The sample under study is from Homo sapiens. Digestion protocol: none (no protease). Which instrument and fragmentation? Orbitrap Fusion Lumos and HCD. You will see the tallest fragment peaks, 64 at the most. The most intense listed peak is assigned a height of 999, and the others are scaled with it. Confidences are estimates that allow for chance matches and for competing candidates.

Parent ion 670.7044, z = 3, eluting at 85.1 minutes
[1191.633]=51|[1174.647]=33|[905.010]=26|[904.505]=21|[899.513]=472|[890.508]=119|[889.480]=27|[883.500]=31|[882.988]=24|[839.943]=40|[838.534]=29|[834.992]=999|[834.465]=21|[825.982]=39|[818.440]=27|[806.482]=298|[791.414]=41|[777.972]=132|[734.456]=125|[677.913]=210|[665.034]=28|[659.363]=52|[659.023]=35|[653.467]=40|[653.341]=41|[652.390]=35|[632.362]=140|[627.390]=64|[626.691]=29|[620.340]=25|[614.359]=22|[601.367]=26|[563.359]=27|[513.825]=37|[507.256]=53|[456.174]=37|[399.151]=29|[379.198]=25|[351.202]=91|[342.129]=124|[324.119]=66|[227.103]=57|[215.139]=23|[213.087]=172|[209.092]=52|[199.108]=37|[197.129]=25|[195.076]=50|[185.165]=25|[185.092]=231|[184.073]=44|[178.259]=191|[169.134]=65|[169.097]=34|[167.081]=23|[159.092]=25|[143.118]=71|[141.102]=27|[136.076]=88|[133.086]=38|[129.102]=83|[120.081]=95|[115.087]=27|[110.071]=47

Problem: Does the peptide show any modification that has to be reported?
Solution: The answer is no.

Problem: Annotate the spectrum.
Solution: 185.09 = a2, 195.08 = b2-H2O, 197.13 = internal-IT-H2O, 199.11 = internal-PE-CO, 209.09 = internal-PE-H2O, 213.09 = b2, 215.14 = internal-IT, 227.10 = internal-PE, 324.12 = b3-H2O, 342.13 = b3, 399.15 = b4, 456.17 = b5, 513.83 = y9²⁺, 563.36 = y10²⁺, 601.37 = y5, 627.39 = y11²⁺, 632.36 = y18³⁺, 665.03 = prec-NH3³⁺, 677.91 = y12²⁺, 734.46 = y13²⁺, 777.97 = y14²⁺, 806.48 = y15²⁺, 825.98 = y16-H2O²⁺, 834.99 = y16²⁺, 890.51 = y17-H2O²⁺, 899.51 = y17²⁺

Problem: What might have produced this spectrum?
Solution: {"DPEGGSITQVARVVIERIA": 0.99}